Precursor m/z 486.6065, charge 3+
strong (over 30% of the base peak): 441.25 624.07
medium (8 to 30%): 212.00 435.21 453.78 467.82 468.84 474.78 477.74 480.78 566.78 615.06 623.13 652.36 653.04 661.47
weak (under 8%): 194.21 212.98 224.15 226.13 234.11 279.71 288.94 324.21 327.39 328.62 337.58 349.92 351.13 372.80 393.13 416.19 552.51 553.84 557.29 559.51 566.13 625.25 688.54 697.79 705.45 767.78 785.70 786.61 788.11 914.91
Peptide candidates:
- R(+10.01)R(+10.01)PENPK(+8.01)PQDGK(+8.01) (confidence 0.99)
Modifications: a heavy SILAC label on R1, a heavy SILAC label on R2, a heavy SILAC label on K7 and a heavy SILAC label on K12 | Formula: C35[13C]24H100N10[15N]12O19 | Theoretical neutral mass: 1456.7984 Da | Error: -0.5 ppm | Explained intensity: 58% | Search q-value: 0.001 | Protein's organism: Homo sapiens | Neutral mass: 1456.798 Da
Ions assigned:
212.00  y2 +GK(+8.01)
552.51  y5 +PQD
688.54  y6 +K(+8.01)
785.70  y7 +P
393.13  y7²⁺
453.78  b7²⁺
566.78  b9²⁺ +PQ
624.07  b10²⁺ +D
652.36  b11²⁺ +G
441.25  y8-H2O²⁺
615.06  b10-H2O²⁺
480.78  prec-H2O³⁺
786.61  y7+i

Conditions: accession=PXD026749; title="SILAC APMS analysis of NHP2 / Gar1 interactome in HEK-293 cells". Species sampled: Homo sapiens. Recorded for this sample: strain: HEK293 Flp-In T-REx; material: GFP-Trap immunoprecipitate from whole-cell extract; treatment: doxycycline induction of GFP-tagged bait; time: 3 h induction; extract: SDS-PAGE gel slices, in-gel trypsin digest; mixed silac conditions: parental control cells (light), GFP-NHP2 (medium), GFP-GAR1 (heavy). Peptides were produced with trypsin as the protease. Instrument = LTQ Orbitrap Elite. Fragments were measured at unit resolution, so match them within 0.5 m/z.